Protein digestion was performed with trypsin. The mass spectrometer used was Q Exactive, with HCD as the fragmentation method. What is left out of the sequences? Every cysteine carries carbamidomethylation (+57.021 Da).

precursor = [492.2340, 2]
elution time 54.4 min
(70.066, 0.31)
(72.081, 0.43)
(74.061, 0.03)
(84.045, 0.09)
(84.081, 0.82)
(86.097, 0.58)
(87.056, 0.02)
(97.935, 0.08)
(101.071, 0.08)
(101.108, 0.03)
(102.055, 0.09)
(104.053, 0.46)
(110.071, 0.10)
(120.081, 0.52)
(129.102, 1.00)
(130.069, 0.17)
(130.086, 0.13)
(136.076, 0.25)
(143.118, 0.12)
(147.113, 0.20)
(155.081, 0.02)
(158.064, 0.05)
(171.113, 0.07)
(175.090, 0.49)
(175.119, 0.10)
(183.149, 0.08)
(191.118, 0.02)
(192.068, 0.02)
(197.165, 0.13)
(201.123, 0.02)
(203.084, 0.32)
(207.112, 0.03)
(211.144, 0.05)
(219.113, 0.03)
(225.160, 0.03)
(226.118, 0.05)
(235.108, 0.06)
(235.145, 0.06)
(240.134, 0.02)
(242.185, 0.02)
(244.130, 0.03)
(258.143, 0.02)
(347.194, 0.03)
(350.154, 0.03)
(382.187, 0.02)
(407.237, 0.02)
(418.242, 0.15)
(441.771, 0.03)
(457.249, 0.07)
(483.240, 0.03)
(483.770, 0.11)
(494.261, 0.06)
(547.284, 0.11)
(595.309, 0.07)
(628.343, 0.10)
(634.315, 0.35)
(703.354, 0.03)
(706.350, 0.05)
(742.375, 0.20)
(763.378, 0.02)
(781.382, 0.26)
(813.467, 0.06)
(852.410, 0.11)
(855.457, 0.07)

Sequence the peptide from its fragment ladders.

Taking the precursor at m/z 492.2340 with its charge of 2+, we get a neutral mass of 982.453 Da.

y ions, from the C-terminus, starting at water plus a proton (19.018):
y1 175.119: +156.101 = R
y? 418.242: +243.123 = a mass that would fit D + K, or R + S
y? 547.284: +129.042 = E
y? 634.315: +87.031 = S
y? 781.382: +147.067 = F
y? 852.410: +71.028 = A
Last y -> MH+ (whole peptide): 131.05 = M

b ions: N-terminus first, starting mass one proton (1.007):
b2 203.084: +202.077 = a mass that would fit A + M, or D + S, or T + T
b3 350.154: +147.070 = F

That gives MAFSE<243.123>R; these steps do not settle the rest.

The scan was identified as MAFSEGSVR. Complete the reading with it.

GSV weighs 243.122, for the gap of 243.123.
Whole peptide: calculated 982.454 Da, measured 982.453.

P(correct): 99%
Peak labels: imm(V) at 72.08; imm(E-18) at 84.05; imm(E) at 102.06; imm(M) at 104.05; imm(F) at 120.08; a2 at 175.09; y1 at 175.12; b2 at 203.08; int. GSV-18 at 226.12; int. GSV at 244.13; b3 at 350.15; y7-18^2 at 382.19; y4 at 418.24; y5 at 547.28; y6 at 634.32; y7-18 at 763.38; y7 at 781.38; y8 at 852.41